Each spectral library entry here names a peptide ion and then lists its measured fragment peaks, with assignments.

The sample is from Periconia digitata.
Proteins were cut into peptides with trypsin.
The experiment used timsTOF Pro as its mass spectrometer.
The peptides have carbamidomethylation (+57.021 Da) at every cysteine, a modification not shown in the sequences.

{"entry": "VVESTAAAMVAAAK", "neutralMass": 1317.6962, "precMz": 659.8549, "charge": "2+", "mzs": [289.182,300.115,328.184,345.160,353.146,360.219,371.156,373.188,384.203,397.204,399.191,402.197,416.212,442.191,444.222,459.288,460.213,470.217,471.237,480.237,488.233,498.248,513.225,515.256,531.240,533.233,559.274,569.280,586.297,590.328,601.308,616.308,630.304,632.302,644.264,662.276,685.328,703.338,729.373,732.401,743.336,761.345,774.374,803.439,829.418,832.383,860.417,886.459,903.422,904.485,955.498,973.507,974.486,991.519,1084.543,1101.546,1102.551,1120.560,1183.617,1202.582,1219.630,1282.661,1300.684,1318.679], "intensities": [4,4,8,3,3,11,7,4,3,3,6,3,4,5,6,11,3,4,2,3,6,6,6,9,5,4,5,6,6,21,2,3,2,4,4,5,3,4,4,70,4,5,4,66,4,5,3,4,5,47,7,6,6,77,9,3,10,100,5,3,10,4,3,3], "ann": ["y3+","","b3+","","","y4+","","int AAMV","","b4-H2O+","","","","","","y5+","","","","","","b5-H2O+","","","","","","b6-H2O+","","y6+","y13-H2O++","","","","","","","","b8+","y8+","","","","y9+","","","b9+","","","y10+","","y11-H2O+","y11-NH3+","y11+","","b12+","y12-H2O+","y12+","","","y13+","","",""]}
Estimated confidence: 99%

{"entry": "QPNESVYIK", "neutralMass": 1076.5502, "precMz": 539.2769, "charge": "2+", "mzs": [189.280,245.096,322.138,324.135,331.122,350.157,422.700,423.141,423.254,475.243,478.265,488.246,513.244,518.284,520.200,521.191,521.756,522.326,546.198,558.239,592.244,602.247,603.238,605.269,609.356,618.276,619.278,620.275,637.289,645.258,655.290,659.295,692.301,706.335,714.291,717.315,720.357,721.327,738.399,749.326,772.353,774.384,784.309,800.349,816.419,817.412,819.385,833.422,835.418,845.403,849.353,852.442,862.409,869.472,885.438,906.421,913.438,932.474,949.485,964.351,966.495,1059.538,1079.398,1432.619], "intensities": [2,1,2,2,3,2,2,3,3,4,1,1,3,2,2,6,2,7,2,2,3,2,4,7,23,2,3,10,16,5,2,1,4,2,2,2,9,3,10,21,2,2,4,26,2,6,3,3,11,5,1,23,39,2,5,2,14,3,5,3,5,100,2,3], "ann": ["","","","","int NES","","","","y3+","","","","","","","","","y4+","","","","","","","y5+","","","","b6-H2O+","","","","","","","","","","y6+","","","","","b7-H2O+","","","","","y7-NH3+","","","y7+","","","","","b8-H2O+","y8-NH3+","y8+","","","","",""]}
Estimated confidence: 99%

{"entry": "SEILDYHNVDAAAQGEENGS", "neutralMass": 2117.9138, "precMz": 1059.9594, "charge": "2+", "mzs": [310.104,406.152,429.238,432.569,443.189,445.180,490.700,493.728,527.266,559.287,590.779,592.214,603.753,632.824,643.425,655.313,676.316,686.304,702.271,720.278,766.886,775.843,778.279,779.341,788.319,791.312,830.394,862.348,919.053,919.410,933.394,951.917,952.418,997.494,1007.925,1008.483,1008.988,1017.077,1040.577,1043.490,1048.411,1049.449,1050.959,1051.454,1061.977,1071.497,1140.487,1186.528,1265.597,1294.643,1315.595,1328.599,1394.676,1399.643,1527.719,1546.618,1551.696,1714.774,1833.829,1842.805,1956.841,2102.873,2118.916,2123.949], "intensities": [1,2,1,1,1,1,1,1,2,1,1,1,2,2,1,2,1,2,2,5,1,2,1,2,1,2,2,2,3,5,1,1,2,1,1,1,3,1,1,1,1,3,1,5,7,4,1,1,5,2,1,2,1,3,4,1,32,3,32,6,11,13,100,8], "ann": ["","y4+","","","","","","","","","","y6+","","","","","","","y7-H2O+","y7+","","","","","","y8+","","y9+","","","y10+","y18++","y18++ iso1","","y19-NH3++","","","","","","y11+","","precursor-H2O++","precursor-NH3++","","b9+","","b10+","","","","b12+","","b13+","b14+","","","","","b17+","b18+","","precursor+",""]}
Estimated confidence: 99%

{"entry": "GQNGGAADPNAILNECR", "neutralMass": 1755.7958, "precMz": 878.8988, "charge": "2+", "mzs": [468.179,485.204,539.217,556.241,578.231,636.230,653.240,671.268,691.315,804.399,875.439,882.374,953.411,1049.461,1066.486,1086.529,1201.555,1272.599,1457.669,1571.634,1722.737,1738.771,1739.774,1756.791], "intensities": [1,1,1,2,3,1,2,7,9,3,1,2,1,1,2,15,5,4,2,6,1,4,10,100], "ann": ["b6-NH3+","b6+","b7-NH3+","b7+","y4+","","","b8+","y5+","y6+","y7+","b10+","b11+","b12-NH3+","b12+","y9+","y10+","y11+","y14+","","","","","precursor+"]}
Estimated confidence: 99%